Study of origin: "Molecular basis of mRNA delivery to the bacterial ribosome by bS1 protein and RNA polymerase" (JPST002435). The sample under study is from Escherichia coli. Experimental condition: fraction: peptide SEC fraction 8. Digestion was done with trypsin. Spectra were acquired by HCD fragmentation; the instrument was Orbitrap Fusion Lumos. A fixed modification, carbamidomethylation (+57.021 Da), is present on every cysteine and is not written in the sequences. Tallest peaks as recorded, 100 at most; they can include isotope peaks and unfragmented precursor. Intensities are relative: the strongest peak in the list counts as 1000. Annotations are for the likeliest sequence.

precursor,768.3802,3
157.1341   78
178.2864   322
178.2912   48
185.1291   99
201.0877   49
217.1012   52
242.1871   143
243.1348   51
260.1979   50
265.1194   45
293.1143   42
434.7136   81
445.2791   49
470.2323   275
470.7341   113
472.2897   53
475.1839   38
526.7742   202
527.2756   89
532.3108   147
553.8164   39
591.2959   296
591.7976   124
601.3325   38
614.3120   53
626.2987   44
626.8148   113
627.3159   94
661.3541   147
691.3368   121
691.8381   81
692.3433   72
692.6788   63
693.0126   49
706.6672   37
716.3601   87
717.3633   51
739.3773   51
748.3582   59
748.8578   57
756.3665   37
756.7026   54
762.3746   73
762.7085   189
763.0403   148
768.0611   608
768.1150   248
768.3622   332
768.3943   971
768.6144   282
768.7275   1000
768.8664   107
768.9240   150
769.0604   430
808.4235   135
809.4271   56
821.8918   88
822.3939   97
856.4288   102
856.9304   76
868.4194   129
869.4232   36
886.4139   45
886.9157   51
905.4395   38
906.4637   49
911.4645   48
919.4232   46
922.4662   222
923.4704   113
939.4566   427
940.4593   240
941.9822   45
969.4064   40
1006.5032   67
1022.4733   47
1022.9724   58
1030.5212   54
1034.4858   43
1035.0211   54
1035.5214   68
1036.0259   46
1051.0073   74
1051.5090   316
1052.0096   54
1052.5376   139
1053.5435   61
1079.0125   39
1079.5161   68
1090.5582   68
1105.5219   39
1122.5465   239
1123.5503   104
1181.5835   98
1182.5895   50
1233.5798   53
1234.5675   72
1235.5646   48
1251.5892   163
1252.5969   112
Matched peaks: none made
First choice: not identified
Precursor neutral mass: 2302.119 Da